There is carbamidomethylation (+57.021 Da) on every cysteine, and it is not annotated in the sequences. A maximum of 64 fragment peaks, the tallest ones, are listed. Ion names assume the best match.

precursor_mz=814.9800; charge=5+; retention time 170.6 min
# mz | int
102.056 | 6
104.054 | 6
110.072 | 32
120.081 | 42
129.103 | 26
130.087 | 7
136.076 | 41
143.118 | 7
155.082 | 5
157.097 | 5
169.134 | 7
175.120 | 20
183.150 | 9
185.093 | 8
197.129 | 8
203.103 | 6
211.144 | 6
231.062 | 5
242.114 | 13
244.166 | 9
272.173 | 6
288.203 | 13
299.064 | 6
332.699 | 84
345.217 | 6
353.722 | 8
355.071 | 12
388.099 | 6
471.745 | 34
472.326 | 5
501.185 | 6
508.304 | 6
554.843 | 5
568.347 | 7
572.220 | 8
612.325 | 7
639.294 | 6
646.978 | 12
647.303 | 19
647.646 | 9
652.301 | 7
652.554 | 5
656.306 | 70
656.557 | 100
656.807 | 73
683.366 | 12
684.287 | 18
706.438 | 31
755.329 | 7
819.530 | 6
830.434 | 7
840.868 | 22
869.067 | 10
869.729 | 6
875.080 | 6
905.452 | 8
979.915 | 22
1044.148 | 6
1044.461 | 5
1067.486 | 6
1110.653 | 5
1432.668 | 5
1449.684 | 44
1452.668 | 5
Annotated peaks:
175.12 y1 +R
288.20 y2 +L
332.70 y5++ +GYR
471.75 y7++ +YD
639.29 y10++ +GYD
646.98 y16+++
612.33 b6
683.37 b7 +A
830.43 b8 +F
1449.68 b13
1432.67 b13-NH3
102.06 immonium E
120.08 immonium F
136.08 immonium Y
Peptide: RGGPPFAFVEFEDPRDAEDAVYGRDGYDYDGYRLR
Conf.: 0.90
Mods: none; Formula: C182H256N50O58; Precursor error: +0.4 ppm; Intensity explained: 33%; Backbone bonds with an ion: 10 of 34; Taxon: Homo sapiens; Measured neutral mass: 4069.864 Da; Order not fixed by the main ion series: R1-F6, V9-D13, P14-D19, A20-D25, G26-D28, Y29-D30, G31-R33

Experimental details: Organism: Homo sapiens. Cleavage enzyme: trypsin. The spectra were recorded with HCD fragmentation.